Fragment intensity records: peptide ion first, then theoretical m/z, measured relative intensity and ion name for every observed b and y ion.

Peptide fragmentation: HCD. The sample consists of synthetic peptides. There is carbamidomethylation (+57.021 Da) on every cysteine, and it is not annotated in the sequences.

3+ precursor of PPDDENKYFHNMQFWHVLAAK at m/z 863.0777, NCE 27
147.113	76	y1
218.150	45	y2
289.187	62	y3
310.140	31	b3
402.271	49	y4
501.340	34	y5
622.273	100	b10++
638.398	36	y6
744.814	43	b12++
808.844	55	b13++
882.378	43	b14++
1093.481	57	b17++
1230.645	44	y10
1245.587	47	y20++
1344.688	53	y11

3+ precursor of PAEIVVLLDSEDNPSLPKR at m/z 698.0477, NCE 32
169.097	46	b2
175.119	21	y1
200.637	1	y3++
298.140	100	b3
300.695	1	y5++
303.214	2	y2
349.221	34	y6++
400.267	80	y3
406.243	11	y7++
411.224	71	b4
463.756	5	y8++
510.292	63	b5
513.351	14	y4
528.278	3	y9++
571.794	13	y10++
600.383	20	y5
609.361	65	b6
629.307	12	y11++
685.849	17	y12++
697.436	81	y6
722.445	32	b7
742.391	22	y13++
791.925	21	y14++
811.478	31	y7
835.529	6	b8
841.460	15	y15++
898.002	6	y16++
926.505	23	y8
950.556	4	b9
962.523	9	y17++
998.042	6	y18++
1055.548	9	y9
1142.580	17	y10
1257.607	32	y11
1281.657	3	b12
1370.691	18	y12
1395.700	2	b13
1483.775	10	y13
1582.844	3	y14

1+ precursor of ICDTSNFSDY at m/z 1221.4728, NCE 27
182.081	7	y1
274.122	48	b2
297.108	9	y2
384.140	11	y3
389.149	47	b3
490.197	54	b4
531.209	24	y4
577.229	17	b5
645.251	20	y5
691.272	48	b6
732.284	17	y6
833.331	8	y7
838.340	100	b7
925.372	15	b8
948.358	4	y8
1040.399	26	b9
1108.389	5	y9

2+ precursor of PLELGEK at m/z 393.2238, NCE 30
147.113	33	y1
211.144	30	b2
276.155	6	y2
333.177	28	y3
340.187	21	b3
446.261	36	y4
453.271	5	b4
510.292	3	b5
575.304	71	y5
688.388	100	y6

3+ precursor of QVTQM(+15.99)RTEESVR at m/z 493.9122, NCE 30
175.119	9	y1
228.134	5	b2
274.187	2	y2
329.182	3	b3
361.219	9	y3
438.730	18	y7++
490.262	17	y4
512.248	44	y8++
576.277	34	y9++
619.305	9	y5
626.801	100	y10++
676.335	14	y11++
720.352	5	y6

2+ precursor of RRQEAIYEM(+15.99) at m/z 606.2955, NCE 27
166.053	65	y1
285.659	6	b4++
295.096	7	y2
313.210	7	b2
321.178	3	b5++
377.720	10	b6++
441.268	6	b3
458.159	15	y3
459.251	19	b7++
523.773	100	b8++
570.311	11	b4
642.280	5	y5
754.432	5	b6

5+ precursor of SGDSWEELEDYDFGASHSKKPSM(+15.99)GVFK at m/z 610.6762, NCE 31
145.061	16	b2
147.113	29	y1
197.128	27	y3++
260.088	22	b3
294.181	21	y2
347.120	13	b4
391.199	14	y7++
450.240	8	y12+++
455.247	13	y8++
492.926	29	y14+++
533.199	16	b5
541.949	49	y15+++
562.810	13	y10++
580.291	67	y16+++
631.340	18	y11++
634.645	31	y17+++
662.242	21	b6
672.988	55	y18+++
674.856	18	y12++
716.002	22	y19+++
738.885	100	y14++
781.391	51	y7
791.284	50	b7
812.419	78	y15++
869.933	57	y16++
951.464	19	y17++
1008.978	25	y18++
1073.499	11	y19++

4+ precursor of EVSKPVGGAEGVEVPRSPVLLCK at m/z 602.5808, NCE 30
147.113	6	y1
229.118	8	b2
307.143	18	y2
357.211	1	y9+++
420.228	6	y3
444.245	1	b4
466.271	1	y12+++
533.312	6	y4
535.313	42	y9++
541.298	1	b5
584.847	24	y10++
640.366	7	b6
649.368	70	y11++
655.359	16	y19+++
697.388	1	b7
698.058	3	y20+++
698.903	15	y12++
727.068	11	y21+++
727.413	100	y13++
729.433	2	y6
754.403	2	b22+++
754.409	2	b8
760.091	1	y22+++
791.935	29	y14++
825.446	3	b9
827.453	3	y15++
855.964	3	y16++
884.475	13	y17++
934.009	3	y18++
982.535	12	y19++
1011.511	2	b11
1069.619	5	y9
1297.730	1	y11

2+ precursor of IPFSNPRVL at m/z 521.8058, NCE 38
132.102	1	y1
211.144	6	b2
231.170	1	y2
358.213	1	b3
387.271	1	y3
445.245	1	b4
456.259	5	b8++
465.264	17	y8++
484.324	30	y4
559.287	1	b5
598.367	15	y5
656.340	1	b6
685.399	93	y6
832.468	100	y7
911.510	1	b8
929.520	37	y8

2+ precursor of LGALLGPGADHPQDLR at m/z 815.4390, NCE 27
242.150	30	b3
288.203	66	y2
355.234	40	b4
553.273	21	y10++
581.784	39	y11++
628.341	26	y5
638.326	39	y12++
694.868	18	y13++
765.400	35	y6
1002.537	39	b11
1105.538	75	y10
1162.560	100	y11
1275.644	38	y12
1342.675	32	b14

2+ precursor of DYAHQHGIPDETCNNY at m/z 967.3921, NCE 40
182.081	10	y1
279.098	22	b2
487.194	47	b4
615.252	69	b5
752.311	30	b6
809.333	100	b7
922.417	57	b8
1134.496	9	b10

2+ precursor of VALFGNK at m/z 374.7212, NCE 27
147.113	4	y1
171.113	55	b2
233.126	1	y4++
261.156	17	y2
284.197	6	b3
289.668	7	y5++
318.177	41	y3
465.246	62	y4
488.287	1	b5
578.330	100	y5
649.367	81	y6